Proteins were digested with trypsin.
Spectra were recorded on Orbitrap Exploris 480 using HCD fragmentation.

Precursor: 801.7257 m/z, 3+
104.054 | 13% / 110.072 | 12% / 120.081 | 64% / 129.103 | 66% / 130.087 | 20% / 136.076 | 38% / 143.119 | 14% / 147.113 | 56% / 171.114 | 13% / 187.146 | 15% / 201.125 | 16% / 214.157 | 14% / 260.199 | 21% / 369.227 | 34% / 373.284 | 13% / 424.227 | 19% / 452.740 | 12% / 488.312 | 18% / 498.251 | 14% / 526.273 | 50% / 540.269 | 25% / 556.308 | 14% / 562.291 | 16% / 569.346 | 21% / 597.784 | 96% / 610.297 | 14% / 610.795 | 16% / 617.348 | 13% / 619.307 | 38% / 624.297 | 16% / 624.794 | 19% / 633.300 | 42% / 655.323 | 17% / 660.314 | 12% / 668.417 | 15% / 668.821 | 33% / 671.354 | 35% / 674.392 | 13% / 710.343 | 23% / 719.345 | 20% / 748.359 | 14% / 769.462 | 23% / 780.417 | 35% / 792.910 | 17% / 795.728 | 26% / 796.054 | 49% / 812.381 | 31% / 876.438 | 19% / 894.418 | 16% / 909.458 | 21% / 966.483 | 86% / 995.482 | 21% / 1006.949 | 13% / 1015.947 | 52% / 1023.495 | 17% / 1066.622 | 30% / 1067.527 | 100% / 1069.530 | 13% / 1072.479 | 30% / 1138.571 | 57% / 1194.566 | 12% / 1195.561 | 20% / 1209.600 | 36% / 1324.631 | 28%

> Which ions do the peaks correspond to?
147.11 y1 +K
260.20 y2 +I
373.28 y3 +L
187.15 y3²⁺
488.31 y4 +D
617.35 y5 +E
780.42 y6 +Y
909.46 y7 +E
966.48 y8 +G
1067.53 y9 +T
1138.57 y10 +A
1209.60 y11 +A
1324.63 y12 +N[+0.9840]
671.35 b6
540.27 b10²⁺
1194.57 b11 +N[+0.9840]
597.78 b11²⁺
633.30 b12²⁺ +A
668.82 b13²⁺ +A
719.35 b14²⁺ +T
812.38 b16²⁺ +GE
1015.95 b19²⁺ +YED
1072.48 b20²⁺ +L
129.10 y1-H2O
130.09 y1-NH3
624.30 b12-H2O²⁺
624.79 b12-NH3²⁺
660.31 b13-NH3²⁺
710.34 b14-H2O²⁺
1006.95 b19-H2O²⁺
795.73 precursor-H2O³⁺
796.05 precursor-NH3³⁺
120.08 imm(F)
136.08 imm(Y)

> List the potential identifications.
VRDGKDGFGFN[+0.9840]AATGEYEDLIK
Confidence: secure
Other possibilities: none found

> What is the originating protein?
Chaperonin GroEL (groL, A0A4V0YRB5, Solidesulfovibrio carbinolicus), residues 469 to 490.

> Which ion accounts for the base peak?
It is y9 at m/z 1067.527: the last 9 residues (TGEYEDLIK), charge 1+.

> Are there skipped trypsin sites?
Number missed: 2, directly after R2 and K5.

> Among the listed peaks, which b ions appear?
b6, b10, b11, b12, b13, b14, b16, b19 and b20.